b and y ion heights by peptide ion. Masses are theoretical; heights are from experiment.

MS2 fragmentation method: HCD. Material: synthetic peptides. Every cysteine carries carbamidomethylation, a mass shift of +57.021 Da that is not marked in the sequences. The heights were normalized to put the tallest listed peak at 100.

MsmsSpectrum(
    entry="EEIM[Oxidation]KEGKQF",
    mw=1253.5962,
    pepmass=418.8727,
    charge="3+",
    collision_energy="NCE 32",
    peak_list=[(166.086,100.0,"y1"),(240.134,10.0,"y4 2+"),(294.145,22.0,"y2"),(368.703,23.0,"y6 2+"),(442.221,65.0,"y7 2+"),(479.261,31.0,"y4"),(498.763,20.0,"y8 2+"),(608.304,20.0,"y5"),(736.399,39.0,"y6"),(883.434,9.0,"y7")]
)

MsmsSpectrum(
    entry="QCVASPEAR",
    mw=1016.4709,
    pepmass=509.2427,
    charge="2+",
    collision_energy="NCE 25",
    peak_list=[(175.119,3.0,"y1"),(236.629,2.0,"y4 2+"),(246.156,22.0,"y2"),(280.145,2.0,"y5 2+"),(289.096,27.0,"b2"),(365.198,6.0,"y7 2+"),(375.199,2.0,"y3"),(388.165,11.0,"b3"),(445.213,6.0,"y8 2+"),(459.202,4.0,"b4"),(472.251,96.0,"y4"),(546.234,2.0,"b5"),(559.283,79.0,"y5"),(630.321,100.0,"y6"),(729.389,55.0,"y7"),(772.329,1.0,"b7"),(889.420,5.0,"y8")]
)

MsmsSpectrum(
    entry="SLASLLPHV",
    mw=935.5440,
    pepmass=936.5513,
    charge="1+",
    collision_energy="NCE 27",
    peak_list=[(255.145,7.0,"y2"),(352.198,100.0,"y3"),(359.193,2.0,"b4"),(465.282,8.0,"y4"),(472.277,6.0,"b5"),(578.366,1.0,"y5"),(585.361,5.0,"b6"),(665.398,2.0,"y6"),(736.435,2.0,"y7"),(819.472,6.0,"b8")]
)

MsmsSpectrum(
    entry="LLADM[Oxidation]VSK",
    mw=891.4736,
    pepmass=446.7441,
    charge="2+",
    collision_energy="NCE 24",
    peak_list=[(147.113,1.0,"y1"),(227.175,28.0,"b2"),(234.145,2.0,"y2"),(298.213,2.0,"b3"),(390.202,4.0,"y7 2+"),(480.249,3.0,"y4"),(595.276,8.0,"y5"),(666.313,100.0,"y6"),(779.397,18.0,"y7")]
)